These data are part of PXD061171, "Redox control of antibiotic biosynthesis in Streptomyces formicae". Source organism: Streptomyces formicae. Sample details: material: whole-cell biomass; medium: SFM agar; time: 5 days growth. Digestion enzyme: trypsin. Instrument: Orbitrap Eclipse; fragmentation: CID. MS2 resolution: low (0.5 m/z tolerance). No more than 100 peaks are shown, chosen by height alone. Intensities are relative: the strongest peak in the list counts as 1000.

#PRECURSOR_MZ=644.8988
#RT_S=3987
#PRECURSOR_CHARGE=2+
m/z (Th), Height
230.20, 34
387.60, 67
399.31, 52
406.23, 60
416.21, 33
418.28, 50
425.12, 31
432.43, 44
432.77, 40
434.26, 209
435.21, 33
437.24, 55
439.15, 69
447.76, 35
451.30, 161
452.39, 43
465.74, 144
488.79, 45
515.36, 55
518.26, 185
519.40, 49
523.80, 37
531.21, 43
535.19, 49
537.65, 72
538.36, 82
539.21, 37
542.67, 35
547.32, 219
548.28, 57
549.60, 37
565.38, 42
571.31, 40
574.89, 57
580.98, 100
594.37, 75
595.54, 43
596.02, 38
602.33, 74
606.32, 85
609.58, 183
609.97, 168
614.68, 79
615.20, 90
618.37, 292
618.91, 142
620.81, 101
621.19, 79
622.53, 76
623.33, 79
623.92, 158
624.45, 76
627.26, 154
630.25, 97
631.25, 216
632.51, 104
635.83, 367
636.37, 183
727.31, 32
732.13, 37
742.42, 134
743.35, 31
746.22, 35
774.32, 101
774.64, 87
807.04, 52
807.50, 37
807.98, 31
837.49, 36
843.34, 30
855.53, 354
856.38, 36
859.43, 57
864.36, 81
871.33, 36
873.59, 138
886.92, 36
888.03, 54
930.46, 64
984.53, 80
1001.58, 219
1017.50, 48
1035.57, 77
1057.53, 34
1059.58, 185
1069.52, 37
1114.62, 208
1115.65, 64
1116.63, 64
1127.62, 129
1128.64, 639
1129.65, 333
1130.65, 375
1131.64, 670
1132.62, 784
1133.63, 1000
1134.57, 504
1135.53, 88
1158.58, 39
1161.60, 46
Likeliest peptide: [TMTpro]-EIVQVGALR
Probability correct: 99%
Competing matches: none close
Molecular formula: C51[13C]7H102N14[15N]2O16; Theoretical neutral mass: 1287.7835 Da; Intensity explained: 23%; Bonds covered: 7 of 8; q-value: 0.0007; Source protein: Exonuclease, putative (KY5_2191, A0A291Q663); Residues whose order the peaks leave open: V3-Q4
Peak assignments: 399.31 y4-NH3, 406.23 a1, 416.21 y4, 434.26 b1, 435.21 b1 iso1, 515.36 y5, 547.32 b2, 548.28 b2 iso1, 618.37 a3, 635.83 parent-H2O(2+), 742.42 y7, 743.35 y7 iso1, 774.32 b4, 837.49 y8-H2O, 855.53 y8, 856.38 y8 iso1, 873.59 b5, 930.46 b6, 984.53 b7-NH3, 1001.58 b7, 1114.62 b8, 1115.65 b8 iso1